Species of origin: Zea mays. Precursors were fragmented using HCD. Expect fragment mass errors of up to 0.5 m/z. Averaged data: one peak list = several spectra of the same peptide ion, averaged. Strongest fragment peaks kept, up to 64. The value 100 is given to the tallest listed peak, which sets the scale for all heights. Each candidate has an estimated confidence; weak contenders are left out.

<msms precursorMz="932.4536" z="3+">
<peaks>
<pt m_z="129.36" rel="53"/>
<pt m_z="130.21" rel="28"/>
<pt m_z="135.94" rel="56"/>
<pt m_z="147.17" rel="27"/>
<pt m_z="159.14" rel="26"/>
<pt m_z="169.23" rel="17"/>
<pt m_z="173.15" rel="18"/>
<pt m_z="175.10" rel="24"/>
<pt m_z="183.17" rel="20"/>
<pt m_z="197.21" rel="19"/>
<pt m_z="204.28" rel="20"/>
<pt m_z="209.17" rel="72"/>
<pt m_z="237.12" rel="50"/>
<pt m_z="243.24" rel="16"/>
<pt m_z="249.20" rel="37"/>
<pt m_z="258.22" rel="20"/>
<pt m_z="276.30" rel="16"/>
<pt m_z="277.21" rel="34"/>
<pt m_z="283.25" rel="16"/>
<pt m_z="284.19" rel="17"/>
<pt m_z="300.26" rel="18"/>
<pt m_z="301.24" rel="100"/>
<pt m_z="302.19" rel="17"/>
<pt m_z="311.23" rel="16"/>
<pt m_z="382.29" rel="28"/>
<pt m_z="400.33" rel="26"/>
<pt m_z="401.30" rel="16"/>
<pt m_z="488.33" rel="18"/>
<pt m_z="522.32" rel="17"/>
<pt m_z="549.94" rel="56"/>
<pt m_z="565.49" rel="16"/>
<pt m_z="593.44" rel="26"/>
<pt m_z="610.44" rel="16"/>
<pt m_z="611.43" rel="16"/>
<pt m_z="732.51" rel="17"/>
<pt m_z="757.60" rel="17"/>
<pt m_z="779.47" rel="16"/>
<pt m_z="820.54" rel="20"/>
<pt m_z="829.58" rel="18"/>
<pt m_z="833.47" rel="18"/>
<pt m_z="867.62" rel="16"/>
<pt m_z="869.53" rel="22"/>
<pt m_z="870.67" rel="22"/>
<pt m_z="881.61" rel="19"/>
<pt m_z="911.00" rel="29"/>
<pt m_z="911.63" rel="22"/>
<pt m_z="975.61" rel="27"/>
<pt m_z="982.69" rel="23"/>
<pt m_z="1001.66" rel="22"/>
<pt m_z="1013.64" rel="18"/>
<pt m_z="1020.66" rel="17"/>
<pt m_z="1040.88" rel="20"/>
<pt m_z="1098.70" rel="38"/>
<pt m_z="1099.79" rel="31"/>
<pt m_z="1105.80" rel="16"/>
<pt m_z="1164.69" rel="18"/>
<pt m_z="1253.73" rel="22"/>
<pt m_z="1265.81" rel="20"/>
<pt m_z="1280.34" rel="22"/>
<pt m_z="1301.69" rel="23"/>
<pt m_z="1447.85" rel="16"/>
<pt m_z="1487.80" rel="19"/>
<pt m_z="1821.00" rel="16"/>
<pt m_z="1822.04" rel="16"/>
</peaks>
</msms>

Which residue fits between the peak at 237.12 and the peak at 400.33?
The gap is 163.21, which matches tyrosine (Y), residue mass 163.06.

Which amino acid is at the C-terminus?
Lysine, K.

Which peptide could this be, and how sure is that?
#1 HVYWGNAFPLYGHDYSSVLEAIEK 0.99

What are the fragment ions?
147.17 y1, 159.14 W immonium, 209.17 a2, 237.12 b2, 258.22 y2-H2O, 276.30 y2, 382.29 b3-H2O, 400.33 b3, 488.33 b8++ or y9++, 593.44 b10++, 779.47 b20+++, 820.54 b14-H2O++, 829.58 b14++, 870.67 y8-H2O, 911.00 b15++ or y16++, 975.61 y9 or b8, 1105.80 y20++, 1253.73 y11, 1280.34 y22++, 1447.85 y13, 1821.00 y16, 1822.04 y16 M+1

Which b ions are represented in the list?
b2, b3, b10, b14 and b20.

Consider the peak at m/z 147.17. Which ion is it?
You are looking at y1 at m/z 147.17, which corresponds to the last residue (K), charge 1+.

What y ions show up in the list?
y1, y2, y11, y13, y16, y20 and y22.